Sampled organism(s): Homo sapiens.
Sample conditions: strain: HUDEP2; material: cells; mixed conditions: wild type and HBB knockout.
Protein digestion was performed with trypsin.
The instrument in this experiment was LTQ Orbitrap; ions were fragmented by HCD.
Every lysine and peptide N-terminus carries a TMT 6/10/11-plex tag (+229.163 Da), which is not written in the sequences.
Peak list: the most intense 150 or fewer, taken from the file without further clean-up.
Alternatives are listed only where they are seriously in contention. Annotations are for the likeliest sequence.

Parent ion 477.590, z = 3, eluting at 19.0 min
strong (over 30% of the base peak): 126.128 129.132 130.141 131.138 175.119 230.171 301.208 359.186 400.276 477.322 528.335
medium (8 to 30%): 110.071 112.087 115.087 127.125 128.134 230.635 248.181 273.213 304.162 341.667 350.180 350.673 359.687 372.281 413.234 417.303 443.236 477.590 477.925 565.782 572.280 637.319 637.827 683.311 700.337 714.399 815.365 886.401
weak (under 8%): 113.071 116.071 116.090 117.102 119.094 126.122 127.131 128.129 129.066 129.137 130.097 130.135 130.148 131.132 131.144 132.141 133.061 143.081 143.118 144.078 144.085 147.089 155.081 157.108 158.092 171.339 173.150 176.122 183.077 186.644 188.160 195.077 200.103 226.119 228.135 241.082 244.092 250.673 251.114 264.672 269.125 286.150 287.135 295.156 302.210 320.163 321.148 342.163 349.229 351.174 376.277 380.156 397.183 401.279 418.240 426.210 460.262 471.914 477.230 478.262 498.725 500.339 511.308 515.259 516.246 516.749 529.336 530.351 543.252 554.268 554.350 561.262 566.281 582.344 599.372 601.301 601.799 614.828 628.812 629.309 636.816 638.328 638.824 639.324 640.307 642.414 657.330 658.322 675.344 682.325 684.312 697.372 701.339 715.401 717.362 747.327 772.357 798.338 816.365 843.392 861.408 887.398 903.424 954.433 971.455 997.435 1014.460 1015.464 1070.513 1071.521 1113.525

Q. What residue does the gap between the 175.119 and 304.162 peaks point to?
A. Gap 129.043: glutamate (E), residue mass 129.043.

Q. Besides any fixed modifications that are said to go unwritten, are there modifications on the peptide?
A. No, none.

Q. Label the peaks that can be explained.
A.
129.13	reporter
126.13	reporter
131.14	reporter
130.14	reporter
400.28	b2
359.19	y5^2+
301.21	b1
175.12	y1
230.17	cleaved tag
528.34	b3
477.59	p^3+
128.13	reporter
714.40	b5
127.13	reporter
112.09	immonium R-17
477.93	p^3+ 13C
700.34	y5-17
350.67	y5-17^2+
359.69	y5^2+ 13C
304.16	y2
886.40	y7-17
572.28	y4-17
273.21	a1
372.28	a2
815.37	y6-17
443.24	y3-17
350.18	y5-18^2+
230.64	y3^2+
565.78	y9^2+
286.15	y2-18
130.14	reporter
228.14	int VQ
599.37	b4
401.28	b2 13C
127.13	reporter
529.34	b3 13C
566.28	y9^2+ 13C
1014.46	y8-17
715.40	b5 13C
478.26	p^3+ 13C2
717.36	y5
516.25	y8^2+
158.09	y1-17
543.25	int QERE
244.09	int DQ
295.16	y4^2+
351.17	y5-17^2+ 13C
302.21	b1 13C
701.34	y5-17 13C
132.14	reporter 13C
287.14	y2-17
697.37	b5-17
500.34	a3
131.14	reporter
129.14	reporter
582.34	b4-17
1015.46	y8-17 13C
516.75	y8^2+ 13C
1113.53	y9-17
157.11	y1-18
816.37	y6-17 13C
131.13	reporter
903.42	y7
471.91	p-17^3+
460.26	y3
126.12	reporter
200.10	int QA
511.31	b3-17
130.15	reporter
128.13	reporter
176.12	y1 13C
887.40	y7-17 13C

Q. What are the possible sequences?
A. AVQADQERER (0.99)

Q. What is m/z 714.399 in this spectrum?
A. m/z 714.399 is assigned as b5, that is, the first 5 residues (AVQAD), charge 1+.

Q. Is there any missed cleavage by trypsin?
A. Total missed: 1 (after R8).